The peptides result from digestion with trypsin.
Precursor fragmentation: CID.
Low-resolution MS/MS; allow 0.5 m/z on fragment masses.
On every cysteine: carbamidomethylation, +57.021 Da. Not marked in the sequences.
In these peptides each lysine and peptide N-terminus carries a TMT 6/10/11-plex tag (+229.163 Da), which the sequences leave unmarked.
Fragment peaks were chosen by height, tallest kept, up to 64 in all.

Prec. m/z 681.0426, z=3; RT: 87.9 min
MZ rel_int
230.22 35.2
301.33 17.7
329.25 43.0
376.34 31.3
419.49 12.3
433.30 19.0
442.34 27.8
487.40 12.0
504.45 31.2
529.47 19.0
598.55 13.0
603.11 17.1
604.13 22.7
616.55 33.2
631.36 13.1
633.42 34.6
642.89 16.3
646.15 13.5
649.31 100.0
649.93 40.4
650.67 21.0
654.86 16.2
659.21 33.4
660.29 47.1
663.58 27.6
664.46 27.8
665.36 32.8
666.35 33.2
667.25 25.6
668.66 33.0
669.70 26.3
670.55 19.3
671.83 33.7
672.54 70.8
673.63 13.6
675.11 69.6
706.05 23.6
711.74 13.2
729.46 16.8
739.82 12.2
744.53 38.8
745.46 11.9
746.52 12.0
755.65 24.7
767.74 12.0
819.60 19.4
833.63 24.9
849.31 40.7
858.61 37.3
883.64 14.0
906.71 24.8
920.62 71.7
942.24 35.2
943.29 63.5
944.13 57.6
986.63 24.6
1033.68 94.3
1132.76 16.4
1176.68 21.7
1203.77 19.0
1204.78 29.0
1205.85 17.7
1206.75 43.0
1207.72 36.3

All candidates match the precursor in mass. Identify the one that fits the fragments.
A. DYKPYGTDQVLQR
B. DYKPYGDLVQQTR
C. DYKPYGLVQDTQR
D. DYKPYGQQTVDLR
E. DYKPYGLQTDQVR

B fits best. Match counts for b and y ions: 4 for A, 11 for B, 6 for C, 6 for D and 5 for E.

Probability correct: 98%
Fragment annotation: 631.36 (y(5)), 744.53 (y(6)), 1176.68 (y(10)), 767.74 (y(11)^2+), 849.31 (y(12)^2+), 433.30 (b(3)^2+), 649.31 (b(7)^2+), 706.05 (b(8)^2+), 755.65 (b(9)^2+), 819.60 (b(10)^2+), 883.64 (b(11)^2+), 746.52 (b(9)-H2O^2+), 675.11 (precursor-H2O^3+), 745.46 (y(6) M+1)